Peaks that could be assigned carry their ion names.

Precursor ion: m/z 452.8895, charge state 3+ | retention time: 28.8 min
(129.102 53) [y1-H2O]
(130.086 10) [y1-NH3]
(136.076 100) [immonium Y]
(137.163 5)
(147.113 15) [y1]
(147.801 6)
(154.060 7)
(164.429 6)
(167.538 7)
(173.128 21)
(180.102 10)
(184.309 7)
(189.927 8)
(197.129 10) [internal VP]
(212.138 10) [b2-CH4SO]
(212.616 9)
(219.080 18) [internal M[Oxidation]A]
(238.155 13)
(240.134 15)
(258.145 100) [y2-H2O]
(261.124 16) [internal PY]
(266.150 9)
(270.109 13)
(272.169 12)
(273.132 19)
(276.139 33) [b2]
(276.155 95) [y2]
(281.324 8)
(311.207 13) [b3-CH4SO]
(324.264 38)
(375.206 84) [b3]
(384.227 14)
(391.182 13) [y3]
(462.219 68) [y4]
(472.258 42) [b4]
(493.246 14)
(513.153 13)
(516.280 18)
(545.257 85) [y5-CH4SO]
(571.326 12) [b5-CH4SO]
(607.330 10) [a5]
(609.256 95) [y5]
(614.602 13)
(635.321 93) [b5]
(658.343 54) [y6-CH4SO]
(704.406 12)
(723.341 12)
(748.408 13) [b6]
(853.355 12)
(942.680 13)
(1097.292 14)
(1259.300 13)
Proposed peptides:
1) M[Oxidation]KVPYLM[Oxidation]ADEK	confident
Monoisotopic mass: 1355.6465 Da | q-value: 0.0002 | Protein: Light-harvesting protein (THSYN_31040, A0A2K8UIF9) | Location: 1-11

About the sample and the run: Sample from Candidatus Thiodictyon syntrophicum str. Cad16. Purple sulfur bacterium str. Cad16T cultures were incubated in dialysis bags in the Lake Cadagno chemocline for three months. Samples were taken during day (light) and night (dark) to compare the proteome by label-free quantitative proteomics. Sample conditions: strain: Cad16T; genome: GCA_002813775.1; material: cells from in situ dialysis bag culture; medium: autotrophic Pfennig's medium II; setting: Lake Cadagno chemocline, in situ. Cleavage enzyme: trypsin. Spectra were recorded on Q Exactive using HCD fragmentation.